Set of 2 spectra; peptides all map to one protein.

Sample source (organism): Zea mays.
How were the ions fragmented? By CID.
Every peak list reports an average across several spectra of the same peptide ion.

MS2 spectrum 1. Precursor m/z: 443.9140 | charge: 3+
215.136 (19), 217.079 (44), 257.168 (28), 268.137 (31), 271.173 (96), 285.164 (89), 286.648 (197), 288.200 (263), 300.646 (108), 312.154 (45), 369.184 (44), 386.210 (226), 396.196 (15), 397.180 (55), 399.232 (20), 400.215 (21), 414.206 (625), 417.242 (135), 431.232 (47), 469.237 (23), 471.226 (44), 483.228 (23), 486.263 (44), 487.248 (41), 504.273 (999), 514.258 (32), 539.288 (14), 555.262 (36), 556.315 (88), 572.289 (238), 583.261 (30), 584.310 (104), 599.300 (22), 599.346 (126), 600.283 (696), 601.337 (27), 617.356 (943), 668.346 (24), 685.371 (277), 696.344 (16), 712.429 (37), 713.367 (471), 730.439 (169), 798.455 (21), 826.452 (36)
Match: RQEWLLSELR, 0.99
Peak identities: {"y4": 504.273, "y5": 617.356, "b4": 600.283, "b3": 414.206, "b5": 713.367, "a5": 685.371, "y2": 288.200, "a4": 572.289, "a3": 386.210, "y6": 730.439, "y3": 417.242, "y5-H2O": 599.346, "b4++": 300.646, "y2-NH3": 271.173, "b2": 285.164, "b3-NH3": 397.180, "y4-H2O": 486.263, "internal SE": 217.079, "y4-NH3": 487.248, "y6-H2O": 712.429, "b6": 826.452, "b2-NH3": 268.137, "b4-NH3": 583.261, "a2": 257.168, "a6": 798.455, "y3-NH3": 400.215, "y3-H2O": 399.232, "b5-NH3": 696.344, "b3-H2O": 396.196}

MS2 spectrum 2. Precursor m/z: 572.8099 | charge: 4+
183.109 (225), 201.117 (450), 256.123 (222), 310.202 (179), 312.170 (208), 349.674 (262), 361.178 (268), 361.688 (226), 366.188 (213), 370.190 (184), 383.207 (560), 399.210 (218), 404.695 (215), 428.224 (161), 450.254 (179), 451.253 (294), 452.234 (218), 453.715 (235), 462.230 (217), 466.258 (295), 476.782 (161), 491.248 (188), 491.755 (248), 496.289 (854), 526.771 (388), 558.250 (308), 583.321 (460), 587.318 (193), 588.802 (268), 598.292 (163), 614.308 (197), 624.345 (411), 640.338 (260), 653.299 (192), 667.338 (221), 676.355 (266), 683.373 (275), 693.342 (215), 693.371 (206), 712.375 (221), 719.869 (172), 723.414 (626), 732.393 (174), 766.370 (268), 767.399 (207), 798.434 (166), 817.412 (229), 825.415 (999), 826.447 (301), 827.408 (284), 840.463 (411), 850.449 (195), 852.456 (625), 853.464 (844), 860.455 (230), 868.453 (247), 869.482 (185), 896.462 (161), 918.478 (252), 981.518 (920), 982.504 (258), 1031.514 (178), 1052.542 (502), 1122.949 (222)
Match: SILHM[Oxidation]LNLANLAEEVQIAHR, 0.99
Peak identities: {"b7": 825.415, "y8": 981.518, "y4": 496.289, "y6": 723.414, "y7": 852.456, "y3": 383.207, "y9": 1052.542, "y10++": 583.321, "b2": 201.117, "y5": 624.345, "y9++": 526.771, "b4": 451.253, "y11++": 640.338, "b2-H2O": 183.109, "y12-NH3++": 667.338, "b7-NH3++": 404.695, "y3-NH3": 366.188, "y2": 312.170, "b6-H2O": 693.371, "y8++": 491.248, "y13++": 732.393, "b5": 598.292}

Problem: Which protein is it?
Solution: Phosphoenolpyruvate carboxylase 1 (PEP1, P04711).

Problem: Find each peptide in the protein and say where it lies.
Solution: SILHMLNLANLAEEVQIAHR (101-120), RQEWLLSELR (486-495).

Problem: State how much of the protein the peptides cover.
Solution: Together they cover 30 out of 970 residues (3%).